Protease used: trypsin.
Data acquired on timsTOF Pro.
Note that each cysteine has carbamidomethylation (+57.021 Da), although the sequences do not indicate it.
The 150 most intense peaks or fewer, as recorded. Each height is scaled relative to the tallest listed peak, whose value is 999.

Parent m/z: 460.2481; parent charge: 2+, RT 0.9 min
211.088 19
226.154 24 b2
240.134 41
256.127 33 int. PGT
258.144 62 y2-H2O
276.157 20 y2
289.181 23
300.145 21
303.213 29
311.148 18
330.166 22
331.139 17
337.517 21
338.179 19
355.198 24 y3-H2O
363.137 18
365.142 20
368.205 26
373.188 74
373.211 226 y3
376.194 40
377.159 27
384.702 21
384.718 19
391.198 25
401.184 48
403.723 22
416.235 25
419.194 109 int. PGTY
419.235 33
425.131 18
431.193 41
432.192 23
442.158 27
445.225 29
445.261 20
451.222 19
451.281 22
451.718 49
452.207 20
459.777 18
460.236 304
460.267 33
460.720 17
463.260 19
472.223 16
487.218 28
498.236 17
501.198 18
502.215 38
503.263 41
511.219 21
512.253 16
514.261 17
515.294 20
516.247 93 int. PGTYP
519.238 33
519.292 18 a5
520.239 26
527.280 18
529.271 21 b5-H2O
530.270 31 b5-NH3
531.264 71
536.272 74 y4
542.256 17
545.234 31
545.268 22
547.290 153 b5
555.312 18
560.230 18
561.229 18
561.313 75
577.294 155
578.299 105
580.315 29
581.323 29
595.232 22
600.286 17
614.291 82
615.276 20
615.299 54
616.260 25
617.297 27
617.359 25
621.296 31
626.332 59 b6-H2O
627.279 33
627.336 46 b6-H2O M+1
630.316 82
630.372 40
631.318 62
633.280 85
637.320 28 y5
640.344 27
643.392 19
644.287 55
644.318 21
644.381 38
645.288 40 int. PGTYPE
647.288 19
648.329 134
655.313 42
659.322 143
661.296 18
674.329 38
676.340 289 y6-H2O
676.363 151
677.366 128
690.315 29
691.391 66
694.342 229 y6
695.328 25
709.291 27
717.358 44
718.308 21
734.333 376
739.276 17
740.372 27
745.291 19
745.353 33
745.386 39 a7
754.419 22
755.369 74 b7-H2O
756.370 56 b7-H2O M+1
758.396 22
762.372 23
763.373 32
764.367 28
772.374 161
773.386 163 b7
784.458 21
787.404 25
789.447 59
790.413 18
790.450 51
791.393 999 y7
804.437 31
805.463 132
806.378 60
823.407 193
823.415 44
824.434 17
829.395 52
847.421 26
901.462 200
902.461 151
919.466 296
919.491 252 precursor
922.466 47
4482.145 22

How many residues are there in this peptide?
It contains 8 residues.

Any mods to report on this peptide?
Modifications to report: none.

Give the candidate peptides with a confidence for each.
KPGTYPEK
Match probability: 99%

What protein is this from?
Saposin B-type domain-containing protein (EDS130_LOCUS25601, A0A814WQF1, Adineta ricciae), residues 190 to 197; the same sequence is also encoded elsewhere (other genes: 11).

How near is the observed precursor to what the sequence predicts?
The calculated value is m/z 460.2478, and the resulting error is +0.6 ppm.